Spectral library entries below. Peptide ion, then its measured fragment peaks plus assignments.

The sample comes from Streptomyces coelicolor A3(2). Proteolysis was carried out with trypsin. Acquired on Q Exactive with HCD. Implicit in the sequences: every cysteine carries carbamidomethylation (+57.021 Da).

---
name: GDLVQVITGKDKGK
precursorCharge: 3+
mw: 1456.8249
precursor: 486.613
peaks:
  101.07: 21  # immonium Q
  110.07: 15
  117.10: 14
  120.08: 17
  127.05: 48
  129.10: 100  # y1-H2O
  130.09: 14  # y1-NH3
  138.09: 16
  141.10: 8
  145.06: 5  # a2
  147.11: 12  # y1
  155.12: 10
  169.10: 4
  173.06: 11  # b2
  175.12: 9
  182.13: 29
  183.11: 39
  185.16: 41
  186.12: 29  # y2-H2O
  187.11: 4  # y2-NH3
  187.14: 8
  194.08: 4
  200.14: 35
  201.12: 32
  204.13: 28  # y2
  209.09: 4
  210.12: 18
  211.11: 14
  213.16: 11
  215.14: 5
  226.12: 10
  226.15: 4
  228.13: 50
  229.12: 7
  239.11: 4
  240.13: 25
  244.13: 10
  258.14: 4  # a3
  283.14: 4
  286.14: 15  # b3
  287.17: 8  # internal TGK
  301.15: 4  # internal GKD
  314.22: 4  # y3-H2O
  327.20: 11  # internal VQV
  332.23: 23  # y3
  339.20: 18
  341.22: 11  # internal LVQ
  384.19: 4
  402.20: 14  # internal TGKD
  429.24: 5  # y4-H2O
  447.25: 10  # y4
  473.29: 3  # y9++
  528.31: 9  # y10-H2O++
  528.81: 11  # y10-NH3++
  530.29: 4
  614.35: 5  # y6-H2O
  632.37: 19  # y6
  715.40: 7
  723.34: 4
  733.41: 45  # y7
  828.50: 4  # y8-H2O
  846.49: 28  # y8
  847.51: 12
  945.57: 19  # y9
P(correct): 99%

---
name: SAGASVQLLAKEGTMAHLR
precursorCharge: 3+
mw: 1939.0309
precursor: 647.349
peaks:
  100.08: 11
  101.07: 22  # immonium Q
  110.07: 23  # immonium H
  115.09: 18
  120.08: 26
  127.09: 8
  129.06: 8
  129.10: 87
  129.11: 7
  130.09: 39
  131.08: 100  # a2
  136.07: 22
  141.10: 8
  143.08: 18
  143.12: 25
  145.10: 9
  147.11: 32
  155.08: 10
  158.09: 7  # y1-NH3
  159.08: 54  # b2
  159.11: 9
  169.13: 7
  171.11: 7
  173.09: 19
  175.12: 27  # y1
  187.14: 26
  197.13: 9
  200.10: 9  # internal AGA
  200.14: 7
  201.12: 8
  216.10: 55  # b3
  228.13: 18
  240.13: 19  # internal ASV-H2O
  240.17: 7
  242.15: 8
  246.18: 7
  258.14: 7  # internal ASV
  269.16: 7
  286.14: 7
  297.15: 16  # internal SVQ-H2O
  315.16: 10  # internal SVQ
  496.30: 7  # y4
  627.34: 9  # y5
  723.61: 10
  723.89: 7
  725.89: 9  # y13-NH3++
  733.38: 10
  785.40: 31  # y7
  798.42: 6
  820.41: 17
  864.46: 8
  869.94: 9
  891.48: 19  # y17++
  891.96: 7
  914.45: 28  # y8
  915.44: 22
  957.00: 11
  980.51: 10
  1042.54: 26  # y9
  1096.56: 7  # y10-NH3
  1113.57: 36  # y10
  1226.64: 17  # y11
  1413.02: 6
  1643.97: 7
P(correct): 99%

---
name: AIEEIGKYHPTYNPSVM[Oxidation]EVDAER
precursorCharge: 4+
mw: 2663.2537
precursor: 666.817
peaks:
  102.05: 11  # immonium E
  110.07: 12  # immonium H
  116.07: 7
  129.10: 13
  136.07: 14  # immonium Y
  139.09: 5
  157.13: 100  # a2
  158.09: 9  # y1-NH3
  166.08: 11
  167.08: 17  # internal PS-H2O
  171.11: 6  # internal IG
  175.12: 48  # y1
  181.10: 8  # internal PT-H2O
  183.11: 11
  185.09: 9  # internal PS
  185.13: 43  # b2
  187.07: 6  # internal DA
  195.07: 10
  199.11: 7  # internal PT
  201.09: 6  # internal AE
  213.09: 8
  215.14: 6  # internal IE-CO
  231.10: 8  # internal EE-CO
  235.12: 8  # internal HP
  241.08: 11  # internal EE-H2O
  243.13: 5  # internal IE
  259.09: 22  # internal EE
  269.12: 6
  277.08: 9  # internal M[Oxidation]E
  287.13: 7  # y2-NH3
  301.13: 6  # internal YH
  304.16: 7  # y2
  314.17: 15  # b3
  372.17: 6  # internal IEE
  375.20: 62  # y3
  401.19: 9
  443.21: 26  # b4
  476.21: 17  # internal PTYN
  486.24: 9  # internal GKYH
  490.22: 56  # y4
  589.29: 36  # y5
  611.31: 7  # b11-H2O++
  692.84: 6  # b12-H2O++
  693.35: 7  # b12-H2O++ isotope
  700.31: 9
  701.85: 7  # b12++
  702.35: 9  # b12++ isotope
  718.33: 50  # y6
  728.31: 8
  750.36: 6  # b13-NH3++
  758.87: 27  # b13++
  759.37: 29  # b13++ isotope
  774.34: 8
  801.37: 50  # y7-CH4SO
  829.40: 5
  841.90: 6  # b15-H2O++
  857.40: 6
  865.36: 24  # y7
  900.43: 18  # y8-CH4SO
  904.46: 6  # b8
  961.44: 13
  964.43: 6  # y8
  1013.53: 5  # a9
  1041.53: 16  # b9
P(correct): 99%

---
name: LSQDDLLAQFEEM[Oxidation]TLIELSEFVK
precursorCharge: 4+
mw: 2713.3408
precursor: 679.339
peaks:
  101.07: 25  # immonium Q
  102.05: 30  # immonium E
  120.08: 100  # immonium F
  121.06: 8
  123.08: 8
  129.10: 9  # y1-H2O
  130.09: 10  # y1-NH3
  133.09: 75
  147.08: 8
  147.11: 24  # y1
  163.11: 10
  173.08: 17
  177.11: 15
  183.11: 8  # b2-H2O
  199.07: 7  # internal SE-H2O
  199.18: 8  # internal LL-CO
  200.10: 20  # internal AQ
  201.12: 22  # b2
  215.14: 27  # internal TL
  216.10: 7  # internal SQ
  217.08: 24  # internal SE
  227.17: 8  # internal LL
  231.08: 16  # internal M[Oxidation]T-H2O
  231.11: 8
  243.13: 17  # internal IE
  246.18: 10  # y2
  247.20: 26
  249.09: 7  # internal M[Oxidation]T
  249.12: 20  # internal FE-CO
  277.09: 7  # internal EM[Oxidation]
  277.12: 27  # internal FE
  291.23: 49
  312.15: 19  # b3-NH3
  330.16: 7  # internal ELS
  331.13: 34
  344.14: 28  # internal DDL
  359.12: 9  # internal QDD
  360.12: 22
  364.15: 26  # internal SEF
  365.21: 8
  387.19: 17
  388.11: 10
  393.24: 32  # y3
  395.10: 37
  428.14: 8
  433.15: 19
  446.15: 10  # internal SQDD
  451.16: 88
  457.22: 16  # internal DDLL
  522.29: 8  # y4
  541.22: 21  # b5-H2O
  559.23: 17  # b5
  609.32: 51  # y5
  610.32: 7
  627.29: 9
  654.31: 18  # b6-H2O
  655.30: 7  # b6-NH3
  672.31: 44  # b6
  722.40: 42  # y6
  767.38: 7  # b7-H2O
  785.40: 8  # b7
  833.43: 7  # y7-H2O
  851.45: 57  # y7
  964.52: 59  # y8
P(correct): 99%